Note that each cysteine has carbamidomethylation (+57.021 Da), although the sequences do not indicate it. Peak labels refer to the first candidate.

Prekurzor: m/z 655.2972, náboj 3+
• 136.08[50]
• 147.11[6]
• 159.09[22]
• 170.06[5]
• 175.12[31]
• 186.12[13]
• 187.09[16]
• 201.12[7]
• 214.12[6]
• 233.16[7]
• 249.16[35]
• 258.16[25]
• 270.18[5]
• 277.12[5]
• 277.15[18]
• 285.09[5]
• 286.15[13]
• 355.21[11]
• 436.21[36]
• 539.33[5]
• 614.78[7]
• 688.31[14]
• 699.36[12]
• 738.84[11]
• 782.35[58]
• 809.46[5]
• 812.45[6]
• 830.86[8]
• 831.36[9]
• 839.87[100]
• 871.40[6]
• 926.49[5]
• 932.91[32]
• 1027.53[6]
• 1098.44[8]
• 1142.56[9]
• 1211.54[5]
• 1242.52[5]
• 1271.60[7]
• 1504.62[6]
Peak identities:
175.12	y(1)+ +R
871.40	y(6)+
436.21	y(6)++
614.78	y(9)++ +IED
688.31	y(10)++ +F
738.84	y(11)++ +T
782.35	y(12)++ +S
839.87	y(13)++ +N[Deamidated]
932.91	y(14)++ +W
286.15	b(2)+ +VW
1098.44	y(8)-NH3+
1211.54	y(9)-NH3+
830.86	y(13)-H2O++
831.36	y(13)-NH3++
258.16	a(2)+
136.08	imm(Y)
159.09	imm(W)
Candidate: VWN[Deamidated]STFIEDYRDFDR
Match confidence: 0.99
Monoisotopic mass: 1962.8748 Da; Protein's organism: Homo sapiens; Observed mass: 1962.870 Da

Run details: Sample from Homo sapiens. The sample: material: lung tissue; clinical group: lung adenocarcinoma tumor; method: nanoLC-MS/MS, Q Exactive Plus, data-dependent, label-free. Cleaved with trypsin. These are HCD spectra.